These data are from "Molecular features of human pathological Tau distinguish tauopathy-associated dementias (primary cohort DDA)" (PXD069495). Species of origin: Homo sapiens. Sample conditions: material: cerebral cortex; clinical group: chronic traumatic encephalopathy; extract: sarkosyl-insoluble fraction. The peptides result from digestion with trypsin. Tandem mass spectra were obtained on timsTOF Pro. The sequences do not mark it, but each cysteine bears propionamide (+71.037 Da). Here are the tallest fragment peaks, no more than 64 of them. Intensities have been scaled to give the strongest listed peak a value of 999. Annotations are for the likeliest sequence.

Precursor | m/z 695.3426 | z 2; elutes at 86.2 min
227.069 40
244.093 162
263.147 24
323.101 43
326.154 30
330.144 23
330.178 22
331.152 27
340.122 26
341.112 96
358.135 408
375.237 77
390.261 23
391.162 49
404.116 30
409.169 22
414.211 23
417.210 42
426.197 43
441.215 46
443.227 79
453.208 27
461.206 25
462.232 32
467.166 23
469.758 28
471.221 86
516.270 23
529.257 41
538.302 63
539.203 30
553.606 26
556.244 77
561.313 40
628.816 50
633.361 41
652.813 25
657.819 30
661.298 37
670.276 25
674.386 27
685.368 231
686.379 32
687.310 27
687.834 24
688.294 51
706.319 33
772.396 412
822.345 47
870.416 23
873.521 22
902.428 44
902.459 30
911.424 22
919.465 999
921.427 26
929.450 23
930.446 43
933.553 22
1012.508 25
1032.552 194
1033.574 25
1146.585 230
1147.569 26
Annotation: 375.237: y3, 538.302: y4, 685.368: y5, 772.396: y6, 919.465: y7, 1032.552: y8, 1146.585: y9, 244.093: b2, 358.135: b3, 471.221: b4, 902.428: y7-NH3, 227.069: b2-NH3, 340.122: b3-H2O, 341.112: b3-NH3, 453.208: b4-H2O, 687.310: b6-H2O, 688.294: b6-NH3, 330.144: a3, 443.227: a4, 462.232: int NIFS
Top candidate: DQNIFSFYLSR [almost certain, 99%]
Modified residues: none | Elemental formula: C64H92N16O19 | Error: -1.3 ppm | Share of listed intensity explained: 70% | Source protein: Cathepsin D (CTSD, P07339) | Protein positions: 225-235 | Neutral mass: 1388.671 Da | Specificity: one end was not made by the enzyme